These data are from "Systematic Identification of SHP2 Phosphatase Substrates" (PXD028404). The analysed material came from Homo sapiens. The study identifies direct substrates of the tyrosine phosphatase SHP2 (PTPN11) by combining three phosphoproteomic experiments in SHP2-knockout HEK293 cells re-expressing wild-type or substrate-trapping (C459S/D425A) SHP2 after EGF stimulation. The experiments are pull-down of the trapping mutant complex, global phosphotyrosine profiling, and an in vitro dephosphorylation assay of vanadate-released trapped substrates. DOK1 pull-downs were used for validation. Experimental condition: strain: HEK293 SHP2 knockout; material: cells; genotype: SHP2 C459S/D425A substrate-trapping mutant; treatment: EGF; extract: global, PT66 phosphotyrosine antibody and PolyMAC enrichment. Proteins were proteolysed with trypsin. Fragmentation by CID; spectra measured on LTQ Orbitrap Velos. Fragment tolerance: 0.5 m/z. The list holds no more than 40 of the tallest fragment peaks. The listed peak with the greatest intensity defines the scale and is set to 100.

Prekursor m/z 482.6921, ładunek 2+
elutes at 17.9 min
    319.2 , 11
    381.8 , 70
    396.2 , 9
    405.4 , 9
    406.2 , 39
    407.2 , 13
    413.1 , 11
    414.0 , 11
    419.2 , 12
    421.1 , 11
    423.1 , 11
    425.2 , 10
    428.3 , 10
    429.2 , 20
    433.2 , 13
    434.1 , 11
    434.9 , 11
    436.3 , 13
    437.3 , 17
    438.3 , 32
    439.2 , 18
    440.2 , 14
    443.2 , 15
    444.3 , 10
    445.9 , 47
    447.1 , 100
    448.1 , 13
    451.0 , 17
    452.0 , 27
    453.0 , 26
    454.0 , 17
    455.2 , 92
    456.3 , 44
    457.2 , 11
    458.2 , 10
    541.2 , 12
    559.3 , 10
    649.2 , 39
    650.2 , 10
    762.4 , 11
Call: SDLY(ph)SSGR
Conf.: almost certain, 99%
Next best: -
Molecular formula: C36H58N11O18P
Calculated mass: 963.3699 Da
Precursor error: -0.3 ppm
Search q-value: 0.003
Protein match: RNA-binding motif protein, X chromosome (RBMX, P38159)
Location: 332-339
Precursor neutral mass: 963.370 Da
Fragment ions:
    319.2 , 11 = y(3)
    381.8 , 70 = y(6)^2
    396.2 , 9 = n/a
    405.4 , 9 = n/a
    406.2 , 39 = y(4)
    407.2 , 13 = y(4) isotope
    413.1 , 11 = n/a
    414.0 , 11 = n/a
    419.2 , 12 = n/a
    421.1 , 11 = n/a
    423.1 , 11 = n/a
    425.2 , 10 = n/a
    428.3 , 10 = n/a
    429.2 , 20 = n/a
    433.2 , 13 = n/a
    434.1 , 11 = n/a
    434.9 , 11 = n/a
    436.3 , 13 = n/a
    437.3 , 17 = n/a
    438.3 , 32 = n/a
    439.2 , 18 = n/a
    440.2 , 14 = n/a
    443.2 , 15 = n/a
    444.3 , 10 = n/a
    445.9 , 47 = n/a
    447.1 , 100 = n/a
    448.1 , 13 = n/a
    451.0 , 17 = n/a
    452.0 , 27 = n/a
    453.0 , 26 = n/a
    454.0 , 17 = n/a
    455.2 , 92 = n/a
    456.3 , 44 = n/a
    457.2 , 11 = n/a
    458.2 , 10 = n/a
    541.2 , 12 = b(4)-18
    559.3 , 10 = b(4)
    649.2 , 39 = y(5)
    650.2 , 10 = y(5) isotope
    762.4 , 11 = y(6)